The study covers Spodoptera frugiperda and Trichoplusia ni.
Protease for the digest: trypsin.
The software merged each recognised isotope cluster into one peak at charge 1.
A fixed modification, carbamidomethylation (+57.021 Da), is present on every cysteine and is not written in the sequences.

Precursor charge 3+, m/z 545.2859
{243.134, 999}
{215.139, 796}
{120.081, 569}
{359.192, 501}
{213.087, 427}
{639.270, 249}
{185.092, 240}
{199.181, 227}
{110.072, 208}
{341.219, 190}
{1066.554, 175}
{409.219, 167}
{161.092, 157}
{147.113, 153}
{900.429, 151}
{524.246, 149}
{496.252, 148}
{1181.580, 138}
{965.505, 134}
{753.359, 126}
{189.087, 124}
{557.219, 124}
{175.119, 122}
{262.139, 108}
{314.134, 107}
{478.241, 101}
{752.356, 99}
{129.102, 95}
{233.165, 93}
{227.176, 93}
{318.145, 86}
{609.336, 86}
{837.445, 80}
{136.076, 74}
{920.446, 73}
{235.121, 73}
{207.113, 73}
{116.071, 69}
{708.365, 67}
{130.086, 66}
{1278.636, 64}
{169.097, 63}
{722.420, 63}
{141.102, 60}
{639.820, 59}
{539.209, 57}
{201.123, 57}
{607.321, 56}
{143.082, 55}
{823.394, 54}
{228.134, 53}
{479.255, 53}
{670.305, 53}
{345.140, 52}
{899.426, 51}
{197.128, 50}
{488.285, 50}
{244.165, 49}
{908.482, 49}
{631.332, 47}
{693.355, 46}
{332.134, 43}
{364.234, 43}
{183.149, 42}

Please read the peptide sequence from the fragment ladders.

The neutral mass calculated from the precursor m/z 545.2859 and charge 3+ is 1632.836 Da.

The y ions, taken from the C-terminus, build up from water plus a proton (19.018):
y1 147.113: +128.095 = K
y2 262.139: +115.026 = D
y3 359.192: +97.053 = P
y4 496.252: +137.060 = H
y5 609.336: +113.084 = L/I
y6 722.420: +113.084 = L/I
y7 837.445: +115.025 = D
y8 908.482: +71.037 = A
y9 965.505: +57.023 = G
y10 1066.554: +101.049 = T
y11 1181.580: +115.026 = D
y12 1278.636: +97.056 = P
Last y ion to whole peptide (MH+): 355.21 = a stretch that the mass alone does not identify

So far the sequence reads <gap 355.21>PDTGADLLHPDK, with masses in place of the unread parts. L = Leu or Ile.

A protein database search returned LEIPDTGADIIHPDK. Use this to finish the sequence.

- LEI: calculated 355.211, observed 355.21
Its calculated mass is 1632.836 Da, and the precursor gives 1632.836.

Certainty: firm
Identified fragments:
110.072	imm(H)
129.102	y1-H2O
130.086	y1-NH3
147.113	y1
185.092	int(PD-CO)
199.181	int(II-CO)
213.087	int(PD)
215.139	a2
227.176	int(II)
235.121	int(HP)
243.134	b2
262.139	y2
314.134	int(PDT)
345.140	int(DTGA)
359.192	y3
364.234	int(IIH)
478.241	y4-H2O
496.252	y4
557.219	int(PDTGAD)
609.336	y5
639.820	y12^2
722.420	y6
837.445	y7
908.482	y8
965.505	y9
1066.554	y10
1181.580	y11
1278.636	y12